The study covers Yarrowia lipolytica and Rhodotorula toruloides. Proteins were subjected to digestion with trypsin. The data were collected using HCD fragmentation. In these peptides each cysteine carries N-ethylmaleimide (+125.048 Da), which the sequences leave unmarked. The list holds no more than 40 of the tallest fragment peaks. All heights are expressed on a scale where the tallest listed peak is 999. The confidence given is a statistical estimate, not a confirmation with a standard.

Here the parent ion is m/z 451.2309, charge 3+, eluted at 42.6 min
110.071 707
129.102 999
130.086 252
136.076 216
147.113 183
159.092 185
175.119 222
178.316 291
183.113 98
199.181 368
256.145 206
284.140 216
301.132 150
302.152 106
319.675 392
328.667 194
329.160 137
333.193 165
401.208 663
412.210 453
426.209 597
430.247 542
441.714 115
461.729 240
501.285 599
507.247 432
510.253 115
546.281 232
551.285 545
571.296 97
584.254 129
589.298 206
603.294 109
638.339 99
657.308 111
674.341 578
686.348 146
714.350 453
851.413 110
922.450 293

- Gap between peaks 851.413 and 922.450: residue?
  Gap 71.037: alanine (A), residue mass 71.037.

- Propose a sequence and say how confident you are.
  (-17.03)-QVKPDYHAPWK, 99%

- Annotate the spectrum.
  110.07 is immonium H, 129.10 is y1-H2O, 130.09 is y1-NH3, 136.08 is immonium Y, 147.11 is y1, 159.09 is immonium W, 183.11 is a2, 256.15 is int. PW-CO, 284.14 is int. PW, 301.13 is int. YH, 319.68 is y5++, 333.19 is y2, 401.21 is y6++, 426.21 is b7++, 430.25 is y3, 461.73 is b8++, 501.29 is y4, 507.25 is y8++, 510.25 is b9++, 551.29 is b5, 571.30 is y9++, 584.25 is int. PDYHA, 603.29 is b10++, 638.34 is y5, 714.35 is b6, 851.41 is b7, 922.45 is b8

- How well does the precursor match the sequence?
  theoretical_mz=451.2313; error=-0.9 ppm.

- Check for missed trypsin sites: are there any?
  Zero missed sites.

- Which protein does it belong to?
  Pre-mRNA-splicing factor PRP46 (RHTO0S_04e08966g, A0A061AQC3, Rhodotorula toruloides), residues 136 to 146 (other genes whose proteins hold it: 2).

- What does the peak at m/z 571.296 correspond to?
  m/z 571.296 = y9++; the last 9 residues (KPDYHAPWK), charge 2+.